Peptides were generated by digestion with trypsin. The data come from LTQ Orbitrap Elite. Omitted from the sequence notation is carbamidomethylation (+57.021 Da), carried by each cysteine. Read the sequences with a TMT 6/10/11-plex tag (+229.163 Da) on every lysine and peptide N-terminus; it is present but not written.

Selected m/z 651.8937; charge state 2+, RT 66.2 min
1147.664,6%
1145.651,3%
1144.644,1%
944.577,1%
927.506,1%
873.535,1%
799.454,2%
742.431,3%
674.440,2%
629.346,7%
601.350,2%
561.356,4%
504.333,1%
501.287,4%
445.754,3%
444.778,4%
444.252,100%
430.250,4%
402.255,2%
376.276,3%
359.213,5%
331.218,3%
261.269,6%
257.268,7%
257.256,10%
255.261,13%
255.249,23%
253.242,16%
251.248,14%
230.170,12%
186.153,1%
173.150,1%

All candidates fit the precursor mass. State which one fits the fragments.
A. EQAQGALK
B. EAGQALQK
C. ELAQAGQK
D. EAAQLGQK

It is D, EAAQLGQK. Matched ions (b and y): 4 for A, 8 for B, 8 for C and 13 for D.

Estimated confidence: 0.99
Identified fragments: cleaved tag at 230.170, a1 at 331.218, b1 at 359.213, y1 at 376.276, a2 at 402.255, b2 at 430.250, b3 at 501.287, y2 at 504.333, y3 at 561.356, a4 at 601.350, b4 at 629.346, y4 at 674.440, b5 at 742.431, b6 at 799.454, y6 at 873.535, b7 at 927.506, y7 at 944.577